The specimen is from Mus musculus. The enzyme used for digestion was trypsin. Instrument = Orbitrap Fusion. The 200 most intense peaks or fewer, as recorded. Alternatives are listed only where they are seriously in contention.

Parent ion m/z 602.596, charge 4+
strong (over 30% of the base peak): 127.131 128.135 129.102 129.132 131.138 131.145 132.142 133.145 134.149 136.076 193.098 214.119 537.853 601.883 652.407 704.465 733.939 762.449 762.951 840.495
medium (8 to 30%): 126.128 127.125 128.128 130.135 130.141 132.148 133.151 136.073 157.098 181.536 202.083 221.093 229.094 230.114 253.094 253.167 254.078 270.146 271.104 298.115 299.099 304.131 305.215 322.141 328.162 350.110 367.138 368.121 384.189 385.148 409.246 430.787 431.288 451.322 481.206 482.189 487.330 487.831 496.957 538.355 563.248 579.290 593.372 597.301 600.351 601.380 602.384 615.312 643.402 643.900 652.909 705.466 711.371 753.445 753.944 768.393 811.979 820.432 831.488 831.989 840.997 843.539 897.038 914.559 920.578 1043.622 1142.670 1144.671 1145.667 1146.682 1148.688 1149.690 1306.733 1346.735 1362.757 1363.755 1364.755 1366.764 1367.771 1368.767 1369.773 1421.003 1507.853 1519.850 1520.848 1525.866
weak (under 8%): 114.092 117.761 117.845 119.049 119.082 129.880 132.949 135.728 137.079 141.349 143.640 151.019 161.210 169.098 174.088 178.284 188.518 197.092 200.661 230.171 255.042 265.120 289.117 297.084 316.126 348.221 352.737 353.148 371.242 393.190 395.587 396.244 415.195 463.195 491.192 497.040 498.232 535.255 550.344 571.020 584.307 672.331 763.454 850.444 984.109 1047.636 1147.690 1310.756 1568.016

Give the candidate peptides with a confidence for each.
VNNSSLIGVGYTQTLRPGVK[+304.2071]
Est. probability: 0.99
Lower-ranked matches: none

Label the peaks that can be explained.
451.322	y1
704.465	y4
352.737	y4(2+)
430.787	y5(2+)
487.330	y6(2+)
537.853	y7(2+)
652.407	y9(2+)
733.939	y10(2+)
762.449	y11(2+)
811.979	y12(2+)
840.495	y13(2+)
897.038	y14(2+)
214.119	b2
328.162	b3
415.195	b4
615.312	b6
843.539	y5-NH3
593.372	y8-NH3(2+)
643.402	y9-H2O(2+)
753.445	y11-H2O(2+)
831.488	y13-H2O(2+)
197.092	b2-NH3
597.301	b6-H2O
711.371	b7-NH3
768.393	b8-NH3
129.102	internal GV-CO
157.098	internal GV
174.088	internal NS-CO
193.098	internal GY-CO
202.083	internal NS
221.093	internal GY
229.094	internal NN
230.114	internal TQ
265.120	internal YT
271.104	internal NSS-H2O
289.117	internal NSS
298.115	internal NNS-H2O
304.131	internal GYT-H2O
316.126	internal NNS
322.141	internal GYT
371.242	internal TLR
136.076	imm(Y)
305.215	whole tag
126.128	tag reporter
127.125	tag reporter
127.131	tag reporter
128.128	tag reporter
128.135	tag reporter
129.132	tag reporter
130.135	tag reporter
130.141	tag reporter
131.138	tag reporter
131.145	tag reporter
132.142	tag reporter
132.148	tag reporter
133.145	tag reporter
133.151	tag reporter
134.149	tag reporter
137.079	imm(Y) M+1
431.288	y5(2+) M+1
487.831	y6(2+) M+1
538.355	y7(2+) M+1
643.900	y9-H2O(2+) M+1
652.909	y9(2+) M+1
705.466	y4 M+1
753.944	y11-H2O(2+) M+1
762.951	y11(2+) M+1
763.454	y11(2+) M+2
831.989	y13-H2O(2+) M+1
840.997	y13(2+) M+1